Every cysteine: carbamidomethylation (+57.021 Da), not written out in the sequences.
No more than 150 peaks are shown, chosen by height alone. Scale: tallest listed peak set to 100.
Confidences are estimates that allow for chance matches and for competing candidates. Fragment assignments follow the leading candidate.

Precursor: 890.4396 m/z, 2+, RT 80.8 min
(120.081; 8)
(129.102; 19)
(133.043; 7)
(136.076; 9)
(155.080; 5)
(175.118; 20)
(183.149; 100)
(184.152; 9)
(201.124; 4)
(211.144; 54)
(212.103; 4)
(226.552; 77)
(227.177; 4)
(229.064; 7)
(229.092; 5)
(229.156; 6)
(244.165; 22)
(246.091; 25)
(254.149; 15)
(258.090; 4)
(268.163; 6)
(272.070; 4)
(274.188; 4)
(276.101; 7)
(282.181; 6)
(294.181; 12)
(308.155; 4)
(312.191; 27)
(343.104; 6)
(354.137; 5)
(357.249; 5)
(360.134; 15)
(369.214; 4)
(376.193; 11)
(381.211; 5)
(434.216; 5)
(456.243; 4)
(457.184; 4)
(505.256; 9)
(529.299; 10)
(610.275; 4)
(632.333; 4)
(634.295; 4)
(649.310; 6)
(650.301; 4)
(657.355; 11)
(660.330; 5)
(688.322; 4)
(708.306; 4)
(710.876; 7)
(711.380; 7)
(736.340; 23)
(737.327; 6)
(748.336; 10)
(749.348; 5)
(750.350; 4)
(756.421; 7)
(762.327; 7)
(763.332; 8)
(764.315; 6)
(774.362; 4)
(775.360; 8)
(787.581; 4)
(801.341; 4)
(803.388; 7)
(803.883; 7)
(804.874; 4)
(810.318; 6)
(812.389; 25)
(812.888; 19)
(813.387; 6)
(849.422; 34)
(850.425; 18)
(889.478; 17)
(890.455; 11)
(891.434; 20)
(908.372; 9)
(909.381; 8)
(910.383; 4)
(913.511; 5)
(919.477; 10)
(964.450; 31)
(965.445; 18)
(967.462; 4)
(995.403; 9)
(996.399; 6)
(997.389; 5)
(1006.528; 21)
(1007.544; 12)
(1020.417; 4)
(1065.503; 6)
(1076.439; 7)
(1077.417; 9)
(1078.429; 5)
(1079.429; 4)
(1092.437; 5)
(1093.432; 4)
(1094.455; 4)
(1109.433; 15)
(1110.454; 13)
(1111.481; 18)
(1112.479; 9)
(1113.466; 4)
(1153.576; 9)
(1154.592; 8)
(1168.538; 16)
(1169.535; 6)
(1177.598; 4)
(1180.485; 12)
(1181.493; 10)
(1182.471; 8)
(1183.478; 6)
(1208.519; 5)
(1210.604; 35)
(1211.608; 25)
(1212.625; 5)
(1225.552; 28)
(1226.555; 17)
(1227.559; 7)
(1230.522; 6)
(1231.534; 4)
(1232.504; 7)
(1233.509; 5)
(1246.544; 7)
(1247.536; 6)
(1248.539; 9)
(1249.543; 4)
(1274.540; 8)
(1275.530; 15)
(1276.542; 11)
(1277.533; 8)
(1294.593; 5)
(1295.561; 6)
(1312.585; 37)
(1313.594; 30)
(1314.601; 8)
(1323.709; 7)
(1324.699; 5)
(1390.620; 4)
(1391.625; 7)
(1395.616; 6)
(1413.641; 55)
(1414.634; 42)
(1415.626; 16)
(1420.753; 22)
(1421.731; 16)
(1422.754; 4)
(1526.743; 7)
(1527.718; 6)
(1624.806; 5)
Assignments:
* 244.165 = y2
* 357.249 = y3
* 529.299 = y5
* 657.355 = y6
* 756.421 = y7
* 919.477 = y8
* 1006.528 = y9
* 1153.576 = y10
* 1210.604 = y11
* 1323.709 = y12
* 1420.753 = y13
* 710.876 = y13^2
* 246.091 = b2
* 360.134 = b3
* 457.184 = b4
* 774.362 = b7
* 129.102 = y1-H2O
* 229.064 = b2-NH3
* 343.104 = b3-NH3
* 610.275 = b6-NH3
* 120.081 = immonium F
* 136.076 = immonium Y
* 711.380 = y13^2 13C
* 1211.608 = y11 13C
Possible sequences:
#1 MNNPLGFSYVQGDLPK: confident
Theoretical neutral mass: 1778.8662 Da
Share of listed intensity explained: 18%
Cleavages seen: 12 of 15
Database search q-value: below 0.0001
Source protein: Beta-glucosidase (Ferpe_0040, H9U9K9)
Species: Fervidobacterium pennivorans
Observed mass: 1778.865 Da
Specificity: one end was not made by the enzyme
Order not fixed by the main ion series: M1-N2, G12-D13, P15-K16

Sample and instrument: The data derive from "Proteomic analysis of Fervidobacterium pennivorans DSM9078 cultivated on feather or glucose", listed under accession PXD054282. The sample was taken from Fervidobacterium pennivorans DSM 9078. Sample details: strain: DSM 9078; genome: CP003260. Proteins were proteolysed with trypsin. MS/MS acquired on Orbitrap Exploris 480.